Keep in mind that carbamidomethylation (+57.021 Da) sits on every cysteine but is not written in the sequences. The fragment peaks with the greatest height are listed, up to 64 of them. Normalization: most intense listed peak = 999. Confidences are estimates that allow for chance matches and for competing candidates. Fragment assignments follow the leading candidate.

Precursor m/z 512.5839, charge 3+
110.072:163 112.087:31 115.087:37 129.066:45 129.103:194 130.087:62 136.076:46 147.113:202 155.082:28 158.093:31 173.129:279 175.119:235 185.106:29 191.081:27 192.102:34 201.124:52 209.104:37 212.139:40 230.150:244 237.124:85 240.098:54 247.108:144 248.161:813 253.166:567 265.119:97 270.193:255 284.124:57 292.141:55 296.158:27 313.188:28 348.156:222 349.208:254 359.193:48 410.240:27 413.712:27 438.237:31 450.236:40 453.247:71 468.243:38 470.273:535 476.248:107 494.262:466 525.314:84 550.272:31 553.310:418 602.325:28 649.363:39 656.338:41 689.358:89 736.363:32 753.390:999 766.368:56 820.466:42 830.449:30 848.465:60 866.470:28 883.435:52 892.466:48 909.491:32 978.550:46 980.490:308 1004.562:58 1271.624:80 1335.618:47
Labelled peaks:
y1 +R 175.119
y5 602.325
y6 +S 689.358
y7^2 +H 413.712
y8 +G 883.435
y9 +P 980.490
y12 +M[Oxidation]AH 1335.618
b2 +SL 201.124
b3 +M[Oxidation] 348.156
y1-17 158.093
y10-18^2 550.272
y12-64 1271.624
a2 173.129
immonium H 110.072
immonium R-17 112.087
First choice: SLM[Oxidation]AHPGHSANLER
Confidence in the match: confident
Elemental formula: C63H102N22O21S
Calculated mass: 1534.7311 Da
Mass error: -0.8 ppm
Share of listed intensity explained: 20%
Bonds covered: 8 of 13
Species: Streptomyces rimosus
Neutral mass: 1534.730 Da
Residues whose order the peaks leave open: S1-L2, A4-H5, A10-E13

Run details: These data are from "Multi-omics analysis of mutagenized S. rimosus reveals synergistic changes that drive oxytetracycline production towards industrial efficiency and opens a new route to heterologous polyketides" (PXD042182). Taxonomy: Streptomyces rimosus subsp. rimosus. Sample conditions: material: cells. Protease for the digest: trypsin. Acquisition instrument: Q Exactive HF. Fragments with a clear isotope pattern were recalculated as singly charged ions.